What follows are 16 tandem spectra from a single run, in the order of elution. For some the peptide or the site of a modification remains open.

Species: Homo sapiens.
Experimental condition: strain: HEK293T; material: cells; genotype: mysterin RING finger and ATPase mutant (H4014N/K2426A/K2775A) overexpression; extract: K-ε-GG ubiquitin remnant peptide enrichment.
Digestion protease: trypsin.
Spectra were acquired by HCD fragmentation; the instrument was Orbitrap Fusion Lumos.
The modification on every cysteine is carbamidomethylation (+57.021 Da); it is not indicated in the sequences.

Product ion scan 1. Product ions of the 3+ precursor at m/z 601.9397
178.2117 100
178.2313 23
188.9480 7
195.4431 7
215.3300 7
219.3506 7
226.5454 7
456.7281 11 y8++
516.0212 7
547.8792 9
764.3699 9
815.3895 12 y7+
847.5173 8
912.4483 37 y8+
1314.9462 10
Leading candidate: CSK[GG]ICEPGYSPTYK (prob. 0.60)

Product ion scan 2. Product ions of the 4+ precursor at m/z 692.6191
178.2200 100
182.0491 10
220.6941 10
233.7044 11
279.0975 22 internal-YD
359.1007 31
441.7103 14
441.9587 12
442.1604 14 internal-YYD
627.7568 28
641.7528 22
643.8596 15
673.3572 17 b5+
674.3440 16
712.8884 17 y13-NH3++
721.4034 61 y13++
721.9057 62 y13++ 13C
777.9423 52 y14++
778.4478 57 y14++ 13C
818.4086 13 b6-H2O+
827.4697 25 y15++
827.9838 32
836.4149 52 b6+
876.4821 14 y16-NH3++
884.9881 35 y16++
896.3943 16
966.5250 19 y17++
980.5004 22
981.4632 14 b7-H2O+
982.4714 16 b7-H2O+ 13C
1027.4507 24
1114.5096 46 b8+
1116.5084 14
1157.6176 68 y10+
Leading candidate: VK[GG]ETTYYDVLGVKPNATQEELKK (prob. 0.90)
Modified residues: a diglycine remnant of ubiquitin on K2

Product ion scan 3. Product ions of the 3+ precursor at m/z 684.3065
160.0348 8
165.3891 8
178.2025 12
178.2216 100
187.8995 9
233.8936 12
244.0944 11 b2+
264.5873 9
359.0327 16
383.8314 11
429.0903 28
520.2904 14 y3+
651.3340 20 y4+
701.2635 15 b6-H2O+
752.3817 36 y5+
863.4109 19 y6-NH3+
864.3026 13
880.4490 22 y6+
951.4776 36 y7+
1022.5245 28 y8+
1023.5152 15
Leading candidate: QDVESCYFAAQTMK[GG]MK (prob. 0.90)
Modified residues: a diglycine remnant of ubiquitin on K14

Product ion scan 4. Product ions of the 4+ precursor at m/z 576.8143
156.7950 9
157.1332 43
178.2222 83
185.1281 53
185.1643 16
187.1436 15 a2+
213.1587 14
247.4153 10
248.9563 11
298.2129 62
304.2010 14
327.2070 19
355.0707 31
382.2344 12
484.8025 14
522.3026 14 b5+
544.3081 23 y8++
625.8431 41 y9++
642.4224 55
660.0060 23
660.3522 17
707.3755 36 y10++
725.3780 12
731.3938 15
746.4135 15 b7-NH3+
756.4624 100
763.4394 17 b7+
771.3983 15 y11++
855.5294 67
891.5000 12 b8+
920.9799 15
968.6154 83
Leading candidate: LTLHGLQQYYVKLKDNEK[GG] (prob. 0.60); or LTLHGLQQYYVK[GG]LKDNEK (prob. 0.25)

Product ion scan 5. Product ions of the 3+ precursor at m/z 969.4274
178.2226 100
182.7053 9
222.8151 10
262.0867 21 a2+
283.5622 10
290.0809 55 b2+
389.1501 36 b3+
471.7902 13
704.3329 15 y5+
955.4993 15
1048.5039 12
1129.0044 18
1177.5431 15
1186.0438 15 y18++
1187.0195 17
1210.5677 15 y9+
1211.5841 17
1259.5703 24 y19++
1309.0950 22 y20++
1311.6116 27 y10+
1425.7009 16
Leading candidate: CEVFDDEEESK[GG]LTYTEIHQEYK (prob. 0.90)
Modified residues: a diglycine remnant of ubiquitin on K11

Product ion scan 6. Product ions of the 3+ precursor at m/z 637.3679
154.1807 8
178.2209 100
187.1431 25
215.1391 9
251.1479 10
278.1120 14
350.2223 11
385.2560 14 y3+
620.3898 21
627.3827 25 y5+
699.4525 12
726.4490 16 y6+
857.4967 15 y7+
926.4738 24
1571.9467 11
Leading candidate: K[GG]QLAQIKEMVELPLR (prob. 0.45); or KQLAQIK[GG]EMVELPLR (prob. 0.40)

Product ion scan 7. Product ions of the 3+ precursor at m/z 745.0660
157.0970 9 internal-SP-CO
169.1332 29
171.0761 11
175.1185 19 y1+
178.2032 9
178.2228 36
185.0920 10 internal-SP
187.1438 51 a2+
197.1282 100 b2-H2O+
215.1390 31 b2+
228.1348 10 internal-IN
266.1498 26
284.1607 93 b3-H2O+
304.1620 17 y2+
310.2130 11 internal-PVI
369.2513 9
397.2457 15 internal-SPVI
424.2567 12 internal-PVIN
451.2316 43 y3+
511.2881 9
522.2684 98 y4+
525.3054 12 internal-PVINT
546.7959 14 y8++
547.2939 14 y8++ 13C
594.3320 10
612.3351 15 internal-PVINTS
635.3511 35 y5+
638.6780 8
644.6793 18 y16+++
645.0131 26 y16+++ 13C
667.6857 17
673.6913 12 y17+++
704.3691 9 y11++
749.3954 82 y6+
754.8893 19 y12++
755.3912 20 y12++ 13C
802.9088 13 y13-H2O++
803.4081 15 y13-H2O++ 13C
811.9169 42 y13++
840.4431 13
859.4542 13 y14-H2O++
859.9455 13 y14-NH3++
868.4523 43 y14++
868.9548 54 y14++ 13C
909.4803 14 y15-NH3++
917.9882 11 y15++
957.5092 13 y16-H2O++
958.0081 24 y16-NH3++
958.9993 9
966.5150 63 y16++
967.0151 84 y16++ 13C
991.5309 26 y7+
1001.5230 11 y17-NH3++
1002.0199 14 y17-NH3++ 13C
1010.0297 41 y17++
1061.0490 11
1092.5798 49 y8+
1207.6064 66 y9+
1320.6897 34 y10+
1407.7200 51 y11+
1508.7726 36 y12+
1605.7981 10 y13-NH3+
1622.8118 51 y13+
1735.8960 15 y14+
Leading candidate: LTSPVINTSLDTK[GG]NIAFER (prob. 0.99)
Modified residues: a diglycine remnant of ubiquitin on K13

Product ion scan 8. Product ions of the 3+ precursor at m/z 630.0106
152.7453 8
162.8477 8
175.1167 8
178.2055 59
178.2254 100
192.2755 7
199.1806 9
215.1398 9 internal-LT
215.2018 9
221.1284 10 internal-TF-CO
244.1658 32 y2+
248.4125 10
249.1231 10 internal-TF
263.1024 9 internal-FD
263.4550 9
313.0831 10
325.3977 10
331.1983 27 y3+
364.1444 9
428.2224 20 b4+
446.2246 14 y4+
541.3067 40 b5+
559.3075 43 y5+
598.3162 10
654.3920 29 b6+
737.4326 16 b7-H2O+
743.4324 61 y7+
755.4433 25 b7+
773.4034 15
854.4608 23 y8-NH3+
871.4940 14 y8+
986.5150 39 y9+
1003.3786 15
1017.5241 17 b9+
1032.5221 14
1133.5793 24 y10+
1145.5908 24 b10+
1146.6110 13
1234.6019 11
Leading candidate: AGGK[GG]ILTFDQLALDSPK (prob. 0.99)
Modified residues: a diglycine remnant of ubiquitin on K4

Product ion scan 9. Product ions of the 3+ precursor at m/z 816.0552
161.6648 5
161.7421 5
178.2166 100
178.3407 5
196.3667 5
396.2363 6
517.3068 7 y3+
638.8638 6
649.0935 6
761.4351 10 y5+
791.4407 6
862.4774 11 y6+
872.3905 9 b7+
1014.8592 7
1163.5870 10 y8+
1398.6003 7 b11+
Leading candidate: TLNHQYDYTFDWTMLK[GG]QK (prob. 0.90)
Modified residues: a diglycine remnant of ubiquitin on K16

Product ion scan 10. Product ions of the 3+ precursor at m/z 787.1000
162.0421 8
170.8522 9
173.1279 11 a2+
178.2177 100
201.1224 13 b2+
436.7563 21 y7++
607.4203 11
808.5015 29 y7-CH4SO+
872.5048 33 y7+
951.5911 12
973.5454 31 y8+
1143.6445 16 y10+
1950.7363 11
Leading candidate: TVK[GG]SVGMIAGGTGITPM[Oxidation]LQVIR (prob. 0.60)

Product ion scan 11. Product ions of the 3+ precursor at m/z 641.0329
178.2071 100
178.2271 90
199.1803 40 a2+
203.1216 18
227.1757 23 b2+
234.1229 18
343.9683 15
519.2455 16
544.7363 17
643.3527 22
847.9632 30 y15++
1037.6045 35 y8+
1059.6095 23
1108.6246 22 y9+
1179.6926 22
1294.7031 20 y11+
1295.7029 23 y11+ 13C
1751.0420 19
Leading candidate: ILMVGLDAAGK[GG]TTILYK (prob. 0.85)
Modified residues: a diglycine remnant of ubiquitin on K11

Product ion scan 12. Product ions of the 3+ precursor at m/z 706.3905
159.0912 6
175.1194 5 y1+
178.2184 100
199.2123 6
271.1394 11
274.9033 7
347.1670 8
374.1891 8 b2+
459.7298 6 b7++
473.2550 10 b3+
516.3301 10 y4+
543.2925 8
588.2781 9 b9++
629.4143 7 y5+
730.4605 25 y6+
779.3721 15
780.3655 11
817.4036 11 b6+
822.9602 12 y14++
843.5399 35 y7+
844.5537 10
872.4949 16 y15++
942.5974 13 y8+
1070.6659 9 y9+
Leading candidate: MK[GG]VACITEQVLTLVNKR (prob. 0.99)
Modified residues: a diglycine remnant of ubiquitin on K2

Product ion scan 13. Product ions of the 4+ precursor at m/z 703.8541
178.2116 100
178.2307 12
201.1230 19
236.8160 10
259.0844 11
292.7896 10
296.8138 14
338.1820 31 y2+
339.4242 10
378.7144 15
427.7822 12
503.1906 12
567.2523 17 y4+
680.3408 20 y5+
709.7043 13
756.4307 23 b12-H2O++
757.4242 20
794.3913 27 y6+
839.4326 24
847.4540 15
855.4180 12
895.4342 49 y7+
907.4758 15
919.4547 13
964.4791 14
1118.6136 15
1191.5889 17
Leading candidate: KLENLK[GG]SLDLFNCEVTNLNDYR (prob. 0.30); or K[GG]LENLKSLDLFNCEVTNLNDYR (prob. 0.30)

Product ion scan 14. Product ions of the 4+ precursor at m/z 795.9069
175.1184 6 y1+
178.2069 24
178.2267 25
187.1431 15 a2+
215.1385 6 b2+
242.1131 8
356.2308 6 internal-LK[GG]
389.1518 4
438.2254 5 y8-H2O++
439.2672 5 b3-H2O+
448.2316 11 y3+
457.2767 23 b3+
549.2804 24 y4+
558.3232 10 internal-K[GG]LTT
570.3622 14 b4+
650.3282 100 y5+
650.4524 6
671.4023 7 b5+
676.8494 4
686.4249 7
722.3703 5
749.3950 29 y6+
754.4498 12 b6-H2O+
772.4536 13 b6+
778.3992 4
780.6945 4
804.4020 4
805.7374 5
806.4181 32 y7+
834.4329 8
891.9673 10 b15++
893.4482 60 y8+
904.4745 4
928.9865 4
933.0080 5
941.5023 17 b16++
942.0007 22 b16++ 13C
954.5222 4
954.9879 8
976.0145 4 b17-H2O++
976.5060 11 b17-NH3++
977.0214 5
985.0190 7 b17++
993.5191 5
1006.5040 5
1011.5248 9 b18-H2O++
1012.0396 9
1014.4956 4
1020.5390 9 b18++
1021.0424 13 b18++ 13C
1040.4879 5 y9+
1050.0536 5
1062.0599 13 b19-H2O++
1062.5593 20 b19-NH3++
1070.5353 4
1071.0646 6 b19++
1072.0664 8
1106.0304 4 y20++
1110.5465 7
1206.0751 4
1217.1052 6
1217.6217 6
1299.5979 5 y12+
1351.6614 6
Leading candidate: TLK[GG]LTTPTYGDLNHLVSATM[Oxidation]SGVTTCLR (prob. 0.99)
Modified residues: a diglycine remnant of ubiquitin on K3 and oxidation on M20

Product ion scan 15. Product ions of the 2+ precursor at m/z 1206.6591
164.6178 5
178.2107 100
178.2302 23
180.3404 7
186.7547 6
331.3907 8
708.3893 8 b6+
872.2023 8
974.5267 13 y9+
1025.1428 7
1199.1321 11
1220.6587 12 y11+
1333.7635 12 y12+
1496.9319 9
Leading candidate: MVINHLEK[GG]LFVTNDAATILR (prob. 0.60)

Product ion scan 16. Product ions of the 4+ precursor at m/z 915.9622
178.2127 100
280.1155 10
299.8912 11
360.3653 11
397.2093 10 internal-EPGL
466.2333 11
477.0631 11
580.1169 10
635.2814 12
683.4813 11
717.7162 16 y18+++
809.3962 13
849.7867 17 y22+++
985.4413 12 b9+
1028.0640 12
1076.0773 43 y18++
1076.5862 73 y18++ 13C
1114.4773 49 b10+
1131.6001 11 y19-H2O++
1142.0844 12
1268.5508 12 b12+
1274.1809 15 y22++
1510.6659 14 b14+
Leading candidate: ITFHGEGDQEPGLEPGDIIIVLDQK[GG]DHAVFTR (prob. 0.60)